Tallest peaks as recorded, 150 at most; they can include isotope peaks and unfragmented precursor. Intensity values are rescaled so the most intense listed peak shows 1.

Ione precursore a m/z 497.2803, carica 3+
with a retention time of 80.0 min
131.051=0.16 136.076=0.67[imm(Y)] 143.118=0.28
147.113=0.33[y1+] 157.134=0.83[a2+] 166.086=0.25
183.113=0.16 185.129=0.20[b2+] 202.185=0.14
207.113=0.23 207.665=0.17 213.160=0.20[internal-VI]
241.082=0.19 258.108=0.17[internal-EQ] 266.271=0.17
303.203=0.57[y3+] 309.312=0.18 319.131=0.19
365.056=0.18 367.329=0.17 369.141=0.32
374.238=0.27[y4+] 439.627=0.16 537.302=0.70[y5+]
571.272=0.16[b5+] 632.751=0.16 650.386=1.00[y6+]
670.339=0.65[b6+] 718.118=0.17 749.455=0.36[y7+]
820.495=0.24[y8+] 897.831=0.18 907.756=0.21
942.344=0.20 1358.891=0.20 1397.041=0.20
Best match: AIEEQVAVIYAGVK [very strong]
PTMs: none | Molecular formula: C68H112N16O21 | Explained intensity: 60% | Cleavages seen: 9 of 13 | Source protein: ATP synthase subunit alpha (Bm13837, A0A0K0IZ73) | Protein's organism: Brugia malayi | Precursor neutral mass: 1488.819 Da | Cleavage: one end was not made by the enzyme | Order not fixed by the main ion series: A1-I2, E3-Q5, G12-V13

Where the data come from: The sample is from Brugia malayi. Worm lysis in SDS/DTT, FASP trypsin digestion, optional Fbs1-GYR N-glycopeptide enrichment, PNGase F deglycosylation in 18O water; nanoLC C18 (Aurora 25 cm) 180 min gradient, Q Exactive, top-10 stepped-energy HCD, technical triplicates. Conditions of this sample: material: whole worms; time: adult female; treatment: PNGase F deglycosylation in 18O water; extract: total tryptic peptides (no enrichment). The proteins had been digested by trypsin. The fragmentation method was HCD, and the measurements were made on Q Exactive.